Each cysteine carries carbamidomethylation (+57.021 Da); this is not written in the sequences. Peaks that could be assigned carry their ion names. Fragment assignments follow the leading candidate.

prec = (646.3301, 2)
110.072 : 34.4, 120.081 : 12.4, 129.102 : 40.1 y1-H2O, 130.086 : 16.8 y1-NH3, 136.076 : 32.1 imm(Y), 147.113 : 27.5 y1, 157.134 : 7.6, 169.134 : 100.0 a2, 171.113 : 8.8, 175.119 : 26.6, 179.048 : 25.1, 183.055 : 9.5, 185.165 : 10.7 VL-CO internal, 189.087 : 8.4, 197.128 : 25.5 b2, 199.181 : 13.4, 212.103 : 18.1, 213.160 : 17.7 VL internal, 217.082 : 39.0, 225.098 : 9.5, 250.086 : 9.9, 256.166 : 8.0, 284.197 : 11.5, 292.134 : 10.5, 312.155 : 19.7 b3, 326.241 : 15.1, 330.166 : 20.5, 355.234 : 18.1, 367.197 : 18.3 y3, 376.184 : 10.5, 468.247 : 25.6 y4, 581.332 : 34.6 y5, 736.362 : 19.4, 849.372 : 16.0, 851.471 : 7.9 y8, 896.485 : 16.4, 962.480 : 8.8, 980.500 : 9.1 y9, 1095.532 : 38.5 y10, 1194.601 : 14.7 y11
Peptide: PVDENGVLTGYK (firm, 99%)
Mods: none | Elemental formula: C57H90N14O20 | Calculated monoisotopic mass: 1290.6456 Da | Precursor mass error: +0.1 ppm | Intensity explained: 54% | Measured neutral mass: 1290.646 Da

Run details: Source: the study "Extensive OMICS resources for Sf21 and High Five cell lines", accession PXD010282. The study's record names Spodoptera frugiperda and Trichoplusia ni. The enzyme used for digestion was trypsin. Multiply charged fragments may be listed at their singly charged m/z, since the data were charge-deconvoluted.